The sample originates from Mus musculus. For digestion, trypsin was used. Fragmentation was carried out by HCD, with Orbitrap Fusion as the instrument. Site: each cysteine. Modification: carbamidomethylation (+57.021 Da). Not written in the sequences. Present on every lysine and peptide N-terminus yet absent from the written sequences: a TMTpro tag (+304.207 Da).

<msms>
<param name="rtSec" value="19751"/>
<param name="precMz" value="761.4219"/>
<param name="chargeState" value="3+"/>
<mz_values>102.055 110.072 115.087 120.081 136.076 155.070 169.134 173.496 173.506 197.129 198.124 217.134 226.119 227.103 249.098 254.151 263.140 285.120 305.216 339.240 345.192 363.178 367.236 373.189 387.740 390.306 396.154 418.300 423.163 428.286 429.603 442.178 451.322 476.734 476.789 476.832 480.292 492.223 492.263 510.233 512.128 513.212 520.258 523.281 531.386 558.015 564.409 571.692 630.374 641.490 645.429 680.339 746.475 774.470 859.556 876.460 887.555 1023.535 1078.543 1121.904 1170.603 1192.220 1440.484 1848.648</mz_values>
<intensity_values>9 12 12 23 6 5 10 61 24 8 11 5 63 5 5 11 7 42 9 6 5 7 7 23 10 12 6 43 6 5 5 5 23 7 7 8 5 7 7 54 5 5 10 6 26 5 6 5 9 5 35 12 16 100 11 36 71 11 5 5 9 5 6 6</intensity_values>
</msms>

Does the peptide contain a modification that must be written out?
No.

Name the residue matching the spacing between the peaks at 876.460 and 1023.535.
It works out to 147.075, which fits phenylalanine (F) (residue mass 147.068).

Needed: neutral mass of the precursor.
The neutral mass is 2281.244 Da, from (m/z − 1.00728) × 3.

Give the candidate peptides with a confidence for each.
IINELPQFFPVGLPQHE
Conf.: very strong, 99%

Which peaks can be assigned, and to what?
immonium E: 102.06
immonium H: 110.07
immonium F: 120.08
int. PV-CO: 169.13
int. PV: 197.13
int. PQ-CO: 198.12
int. PQ: 226.12
int. PVG: 254.15
y2: 285.12
cleaved tag: 305.22
int. PQH: 363.18
int. PVGL: 367.24
int. PQF: 373.19
a1: 390.31
y3-NH3: 396.15
b1: 418.30
y4-H2O: 492.22
y4: 510.23
int. PQFF: 520.26
b2: 531.39
b3: 645.43
y6: 680.34
a4: 746.48
b4: 774.47
a5: 859.56
y8: 876.46
b5: 887.56
y9: 1023.54
y10: 1170.60

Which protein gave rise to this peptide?
Replication protein A 14 kDa subunit (Rpa3, Q9CQ71), residues 105 to 121.

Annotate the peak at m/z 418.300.
The ion at m/z 418.300 is b1, corresponding to the first residue (I), charge 1+.